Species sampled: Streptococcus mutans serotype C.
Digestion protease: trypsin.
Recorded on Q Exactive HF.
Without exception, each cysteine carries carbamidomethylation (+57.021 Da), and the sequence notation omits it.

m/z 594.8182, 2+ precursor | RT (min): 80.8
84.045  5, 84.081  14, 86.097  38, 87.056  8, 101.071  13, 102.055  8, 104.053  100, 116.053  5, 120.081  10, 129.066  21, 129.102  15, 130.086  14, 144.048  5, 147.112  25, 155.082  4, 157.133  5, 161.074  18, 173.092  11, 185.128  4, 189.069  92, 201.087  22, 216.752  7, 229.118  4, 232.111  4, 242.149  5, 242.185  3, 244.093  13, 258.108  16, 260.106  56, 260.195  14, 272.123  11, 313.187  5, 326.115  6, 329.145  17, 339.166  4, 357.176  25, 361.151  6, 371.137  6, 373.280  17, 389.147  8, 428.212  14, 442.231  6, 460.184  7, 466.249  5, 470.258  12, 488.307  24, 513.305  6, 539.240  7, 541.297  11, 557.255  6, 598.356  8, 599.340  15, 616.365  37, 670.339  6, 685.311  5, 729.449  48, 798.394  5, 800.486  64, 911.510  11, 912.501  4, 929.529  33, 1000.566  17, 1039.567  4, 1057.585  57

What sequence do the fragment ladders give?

Precursor m/z 594.8182 at 2+ works out to 1187.622 Da neutral mass.

Series: y; read from: C-terminus; start: water plus a proton (19.018):
y1 147.112: +128.094 = K
y2 260.195: +113.083 = L/I
y3 373.280: +113.085 = L/I
y4 488.307: +115.027 = D
y5 616.365: +128.058 = Q
y6 729.449: +113.084 = L/I
y7 800.486: +71.037 = A
y8 929.529: +129.043 = E
y9 1000.566: +71.037 = A
y10 1057.585: +57.019 = G
Remainder from the last y ion to MH+: 131.04 = M

b series, N-terminal end first, starting from the mass of a proton (1.007):
b2 189.069: +188.062 = maybe G + M, or S + T; order not shown
b3 260.106: +71.037 = A
b4 389.147: +129.041 = E
b5 460.184: +71.037 = A

matched_peptide = MGAEAIQDLLK; calculated_mass = 1187.622 Da. The ladders do not distinguish L from I.

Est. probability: 99%
Fragment assignments: M immonium (104.053), b2 (189.069), y7 (800.486), y10 (1057.585), b3 (260.106), y6 (729.449), L/I immonium (86.097), y5 (616.365), y8 (929.529), IQD internal (357.176), y1 (147.112), y4 (488.307), AE internal (201.087), GA internal (129.066), a2 (161.074), y9 (1000.566), y3 (373.280), GAEA internal (329.145), GAE internal (258.108), y5-NH3 (599.340), y1-H2O (129.102), K-NH3 immonium (84.081), y1-NH3 (130.086), y2 (260.195), AIQD internal (428.212), Q immonium (101.071), QD internal (244.093), IQDL internal (470.258), y8-H2O (911.510), AEA internal (272.123), AE-CO internal (173.092), E immonium (102.055), b4 (389.147), y5-H2O (598.356), b5 (460.184), EAIQ internal (442.231), b4-H2O (371.137), a4 (361.151), IQ internal (242.149), E-H2O immonium (84.045), AI-CO internal (157.133), AIQ internal (313.187), a3 (232.111), DL internal (229.118), y8-NH3 (912.501), AI internal (185.128), y10-H2O (1039.567), y2-H2O (242.185)